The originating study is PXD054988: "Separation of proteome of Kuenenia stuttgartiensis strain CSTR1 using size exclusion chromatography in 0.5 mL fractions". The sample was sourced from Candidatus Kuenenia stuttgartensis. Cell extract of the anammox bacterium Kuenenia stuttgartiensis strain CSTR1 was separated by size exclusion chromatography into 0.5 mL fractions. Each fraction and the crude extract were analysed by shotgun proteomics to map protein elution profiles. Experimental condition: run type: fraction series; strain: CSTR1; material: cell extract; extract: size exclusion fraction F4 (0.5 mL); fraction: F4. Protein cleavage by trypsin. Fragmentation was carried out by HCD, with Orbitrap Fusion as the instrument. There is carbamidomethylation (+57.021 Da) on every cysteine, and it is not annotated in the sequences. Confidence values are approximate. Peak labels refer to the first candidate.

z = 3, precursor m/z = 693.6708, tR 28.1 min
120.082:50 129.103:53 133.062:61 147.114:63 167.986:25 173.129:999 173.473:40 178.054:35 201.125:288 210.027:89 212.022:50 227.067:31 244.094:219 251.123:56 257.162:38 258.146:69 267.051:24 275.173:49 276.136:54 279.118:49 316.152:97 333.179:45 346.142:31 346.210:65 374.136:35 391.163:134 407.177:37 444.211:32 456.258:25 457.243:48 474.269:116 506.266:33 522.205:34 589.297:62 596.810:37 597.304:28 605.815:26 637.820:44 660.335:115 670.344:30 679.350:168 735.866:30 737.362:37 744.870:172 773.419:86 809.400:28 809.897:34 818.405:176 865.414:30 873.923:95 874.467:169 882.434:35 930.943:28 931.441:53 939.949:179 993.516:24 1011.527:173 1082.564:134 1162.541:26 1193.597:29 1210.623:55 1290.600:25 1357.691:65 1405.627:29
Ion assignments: {"120.082": "Imm-F", "129.103": "y1-H2O", "147.114": "y1", "173.129": "a2", "201.125": "b2", "244.094": "int(DQ)", "251.123": "int(FM-CO)", "257.162": "y2-H2O", "258.146": "y2-NH3", "275.173": "y2", "276.136": "int(QF)", "279.118": "int(FM)", "316.152": "b3", "346.210": "y3", "391.163": "int(DQF)", "407.177": "int(QFM)", "444.211": "b4", "456.258": "y4-H2O", "457.243": "y4-NH3", "474.269": "y4", "506.266": "y9++", "522.205": "int(DQFM)", "589.297": "y5", "596.810": "y11-H2O++", "597.304": "y11-NH3++", "605.815": "y11++", "660.335": "y6", "670.344": "y12-H2O++", "679.350": "y12++", "735.866": "y13-H2O++", "744.870": "y13++", "773.419": "y7", "809.400": "y14-H2O++", "809.897": "y14-NH3++", "818.405": "y14++", "873.923": "y15-NH3++", "874.467": "y8", "882.434": "y15++", "930.943": "y16-H2O++", "931.441": "y16-NH3++", "939.949": "y16++", "993.516": "y9-H2O", "1011.527": "y9", "1082.564": "y10", "1193.597": "y11-NH3", "1210.623": "y11", "1357.691": "y12"}
Candidate peptides:
1. SLDQFMFQAHTLADQAQK [secure]
Modifications: none
Elemental formula: C91H139N25O29S
Calculated monoisotopic mass: 2077.9891 Da
Precursor error: +0.7 ppm
Matched intensity: 88%
Taxon: Kuenenia stuttgartiensis
Neutral mass: 2077.991 Da
Order not fixed by the main ion series: S1-L2